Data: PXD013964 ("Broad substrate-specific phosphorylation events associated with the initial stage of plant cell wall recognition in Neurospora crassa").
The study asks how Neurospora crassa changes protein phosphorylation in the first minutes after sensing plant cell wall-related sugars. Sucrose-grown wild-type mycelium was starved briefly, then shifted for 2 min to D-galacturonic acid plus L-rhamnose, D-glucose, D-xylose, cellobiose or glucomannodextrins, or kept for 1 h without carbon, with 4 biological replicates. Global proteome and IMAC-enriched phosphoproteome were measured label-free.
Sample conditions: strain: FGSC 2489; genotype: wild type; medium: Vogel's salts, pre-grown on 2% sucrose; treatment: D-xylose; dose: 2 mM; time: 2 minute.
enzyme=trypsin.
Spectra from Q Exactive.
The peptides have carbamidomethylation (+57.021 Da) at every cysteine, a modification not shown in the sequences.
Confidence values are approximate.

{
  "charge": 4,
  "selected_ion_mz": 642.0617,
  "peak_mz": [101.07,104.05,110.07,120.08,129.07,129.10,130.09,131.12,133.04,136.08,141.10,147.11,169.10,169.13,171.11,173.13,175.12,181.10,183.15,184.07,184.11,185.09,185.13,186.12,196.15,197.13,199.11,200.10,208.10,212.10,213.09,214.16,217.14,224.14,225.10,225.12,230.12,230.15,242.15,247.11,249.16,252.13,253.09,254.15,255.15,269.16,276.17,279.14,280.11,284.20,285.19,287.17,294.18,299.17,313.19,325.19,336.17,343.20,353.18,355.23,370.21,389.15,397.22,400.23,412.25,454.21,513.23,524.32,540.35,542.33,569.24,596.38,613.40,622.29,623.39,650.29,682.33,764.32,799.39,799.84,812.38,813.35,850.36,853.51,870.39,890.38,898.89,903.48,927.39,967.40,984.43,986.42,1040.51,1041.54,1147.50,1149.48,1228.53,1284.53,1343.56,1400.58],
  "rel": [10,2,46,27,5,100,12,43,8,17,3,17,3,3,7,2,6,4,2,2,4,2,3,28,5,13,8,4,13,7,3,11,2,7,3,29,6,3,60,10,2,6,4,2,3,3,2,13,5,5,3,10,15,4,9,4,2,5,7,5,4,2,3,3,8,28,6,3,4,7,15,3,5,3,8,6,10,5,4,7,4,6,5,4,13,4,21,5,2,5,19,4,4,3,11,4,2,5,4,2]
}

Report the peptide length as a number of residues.
23 residues.

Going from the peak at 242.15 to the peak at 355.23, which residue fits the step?
The observed gap, 113.08, agrees with the residue mass of leucine or isoleucine (L/I), 113.08.

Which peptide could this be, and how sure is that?
IQLQTGKPTAGADHYNGMLDCFK - 99%

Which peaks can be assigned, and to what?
[(101.07, "Q immonium"), (104.05, "M immonium"), (110.07, "H immonium"), (120.08, "F immonium"), (129.07, "int(AG)"), (129.10, "y_1-H2O+"), (130.09, "y_1-NH3+"), (133.04, "C(cam) immonium"), (136.08, "Y immonium"), (147.11, "y_1+"), (171.11, "int(PT-CO)"), (181.10, "int(PT-H2O)"), (186.12, "int(GK)"), (199.11, "int(PT)"), (200.10, "int(AGA)"), (212.10, "int(QT-H2O)"), (214.16, "a_2+"), (224.14, "b_2-H2O+"), (225.12, "b_2-NH3+"), (230.12, "int(QT)"), (242.15, "b_2+"), (253.09, "int(DH)"), (269.16, "int(TGK-H2O)"), (276.17, "y_2-H2O+"), (287.17, "int(TGK)"), (294.18, "y_2+"), (325.19, "int(LQT-H2O)"), (343.20, "int(LQT)"), (355.23, "b_3+"), (370.21, "int(QLQ)"), (389.15, "int(LDC)"), (454.21, "y_3+"), (513.23, "int(PTAGAD)"), (569.24, "y_4+"), (682.33, "y_5+"), (764.32, "y_13++"), (799.84, "y_14++"), (850.36, "y_15++"), (870.39, "y_7+"), (890.38, "y_16-NH3++"), (898.89, "y_16++"), (967.40, "y_8-NH3+"), (984.43, "y_8+"), (1147.50, "y_9+")]